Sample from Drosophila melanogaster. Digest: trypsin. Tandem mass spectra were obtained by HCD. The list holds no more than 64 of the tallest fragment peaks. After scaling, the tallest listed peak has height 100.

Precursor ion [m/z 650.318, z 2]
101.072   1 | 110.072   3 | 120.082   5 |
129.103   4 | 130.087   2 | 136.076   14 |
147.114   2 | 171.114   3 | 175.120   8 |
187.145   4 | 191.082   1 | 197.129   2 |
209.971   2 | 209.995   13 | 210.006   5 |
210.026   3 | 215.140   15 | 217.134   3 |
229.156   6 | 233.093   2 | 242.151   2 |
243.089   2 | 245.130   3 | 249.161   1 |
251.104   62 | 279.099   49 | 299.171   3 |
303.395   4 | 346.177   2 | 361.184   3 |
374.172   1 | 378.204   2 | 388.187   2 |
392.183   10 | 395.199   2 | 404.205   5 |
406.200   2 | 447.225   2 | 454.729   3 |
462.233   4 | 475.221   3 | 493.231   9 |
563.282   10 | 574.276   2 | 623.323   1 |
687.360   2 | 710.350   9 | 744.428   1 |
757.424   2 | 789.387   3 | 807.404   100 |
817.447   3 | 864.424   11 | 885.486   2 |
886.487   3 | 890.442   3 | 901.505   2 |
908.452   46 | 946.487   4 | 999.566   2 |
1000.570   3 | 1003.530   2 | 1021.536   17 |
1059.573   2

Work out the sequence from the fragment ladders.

Precursor m/z = 650.318, charge = 2+, neutral mass = 1298.621 Da.

y series (read from the C-terminus; start 19.018, water plus a proton):
y1 175.120: +156.102 = R
y? 361.184: +186.064 = a gap that may be W, or A + D, or E + G (this step gives no order)
y? 462.233: +101.049 = T
y? 563.282: +101.049 = T
y? 710.350: +147.068 = F
y? 807.404: +97.054 = P
y? 908.452: +101.048 = T
y? 1021.536: +113.084 = L/I
From the last y ion to the intact peptide (MH+): 278.09 = a gap that may be D + Y, or F + M, or M + M(+15.99) (this step gives no order)

b ions read from the N-terminal end; the starting point is a proton (1.007):
b2 279.099: +278.092 = a gap that may be D + Y, or F + M, or M + M(+15.99) (this step gives no order)
b3 392.183: +113.084 = L/I
b4 493.231: +101.048 = T

That gives (278.092 Da)LTPFTT(186.064 Da)R; these steps do not settle the rest. I and L are not distinguished.

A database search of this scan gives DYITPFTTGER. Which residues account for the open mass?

DY weighs 278.090, for the gap of 278.092.
GE weighs 186.064, for the gap of 186.064.
Its calculated mass is 1298.614 Da, and the precursor gives 1298.621.

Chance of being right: 0.99
Peak assignments:
Imm-F: 120.08
Imm-Y: 136.08
y1: 175.12
IT-CO internal: 187.15
IT-H2O internal: 197.13
IT internal: 215.14
PF-CO internal: 217.13
PF internal: 245.13
a2: 251.10
b2: 279.10
TPF internal: 346.18
y3: 361.18
b3-H2O: 374.17
YIT internal: 378.20
b3: 392.18
y7-H2O++: 395.20
y7++: 404.21
TPFT internal: 447.23
y8++: 454.73
y4: 462.23
b4-H2O: 475.22
b4: 493.23
y5: 563.28
y6: 710.35
y7-H2O: 789.39
y7: 807.40
y8-H2O: 890.44
y8: 908.45
y9-H2O: 1003.53
y9: 1021.54